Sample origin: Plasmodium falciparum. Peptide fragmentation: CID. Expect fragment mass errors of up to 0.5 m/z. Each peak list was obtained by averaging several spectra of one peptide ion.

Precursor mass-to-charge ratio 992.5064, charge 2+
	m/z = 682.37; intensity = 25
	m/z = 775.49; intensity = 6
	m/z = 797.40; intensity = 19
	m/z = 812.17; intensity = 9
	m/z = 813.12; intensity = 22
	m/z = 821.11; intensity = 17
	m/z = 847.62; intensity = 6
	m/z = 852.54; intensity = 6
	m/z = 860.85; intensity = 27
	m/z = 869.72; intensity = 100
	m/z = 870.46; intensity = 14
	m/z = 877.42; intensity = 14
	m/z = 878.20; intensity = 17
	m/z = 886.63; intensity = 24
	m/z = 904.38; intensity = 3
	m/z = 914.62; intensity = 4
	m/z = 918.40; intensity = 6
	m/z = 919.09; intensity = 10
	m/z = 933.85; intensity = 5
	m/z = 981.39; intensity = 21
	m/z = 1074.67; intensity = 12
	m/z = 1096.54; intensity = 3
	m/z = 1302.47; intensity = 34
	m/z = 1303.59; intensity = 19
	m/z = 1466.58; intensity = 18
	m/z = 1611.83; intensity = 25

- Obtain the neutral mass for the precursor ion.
  1982.998 Da, found by subtracting 1.00728 from the m/z and multiplying the difference by 2.

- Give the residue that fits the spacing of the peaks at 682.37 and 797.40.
  Subtraction gives 115.03, which matches the residue mass of aspartate (D) (115.03).

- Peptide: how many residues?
  Peptide length = 18 residues.

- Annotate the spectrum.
  869.72 is b16 2+; 1302.47 is y12; 1611.83 is y15; 682.37 is b6; 886.63 is y16 2+; 981.39 is b9; 1303.59 is y12 isotope; 797.40 is b7; 1466.58 is b13; 877.42 is y16-H2O 2+; 1074.67 is y10; 775.49 is y7; 933.85 is y17-H2O 2+

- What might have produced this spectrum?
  {"VIC[+57.0215]PLVDLANNEKDGVDL": "99%"}

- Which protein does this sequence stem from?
  Aquaglyceroporin (AQP, Q8II36), residues 241 to 258.